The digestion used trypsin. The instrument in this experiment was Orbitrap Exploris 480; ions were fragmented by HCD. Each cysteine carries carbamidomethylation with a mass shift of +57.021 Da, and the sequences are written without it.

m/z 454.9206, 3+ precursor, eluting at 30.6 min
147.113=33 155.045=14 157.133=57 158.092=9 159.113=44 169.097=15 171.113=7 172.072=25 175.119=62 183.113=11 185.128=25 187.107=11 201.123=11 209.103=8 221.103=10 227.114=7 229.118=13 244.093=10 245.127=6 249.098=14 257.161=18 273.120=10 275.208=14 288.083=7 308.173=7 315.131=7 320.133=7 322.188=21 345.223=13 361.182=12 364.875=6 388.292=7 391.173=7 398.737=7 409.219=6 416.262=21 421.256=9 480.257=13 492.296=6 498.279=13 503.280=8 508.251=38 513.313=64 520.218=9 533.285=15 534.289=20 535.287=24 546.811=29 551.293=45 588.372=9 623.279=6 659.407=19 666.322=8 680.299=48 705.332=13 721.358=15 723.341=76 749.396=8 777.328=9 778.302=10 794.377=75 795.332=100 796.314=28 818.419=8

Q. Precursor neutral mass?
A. Result 1361.740 Da; calc: (m/z − 1.00728) × 3.

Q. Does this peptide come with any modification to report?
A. No modification to report.

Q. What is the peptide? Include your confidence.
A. IAHVAQETPAVAR
Conf.: 99%
Other candidates: none

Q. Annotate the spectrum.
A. 513.313 [y5], 175.119 [y1], 157.133 [a2], 185.128 [b2], 416.262 [y4], 322.188 [b3], 257.161 [y5^2+], 345.223 [y3], 421.256 [b4], 158.092 [y1-NH3], 749.396 [b7], 308.173 [internal-AHV], 492.296 [b5]

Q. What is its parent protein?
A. Probable ATP-binding protein YheS (yheS, Q1LNI9), residues 66 to 78.

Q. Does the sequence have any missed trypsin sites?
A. No.

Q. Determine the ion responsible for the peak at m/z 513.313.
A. mz=513.313; ion=y5; description=the last 5 residues (PAVAR), charge 1+

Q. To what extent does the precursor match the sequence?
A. The theoretical value, m/z 454.9211, yields a relative error of -1.2 ppm.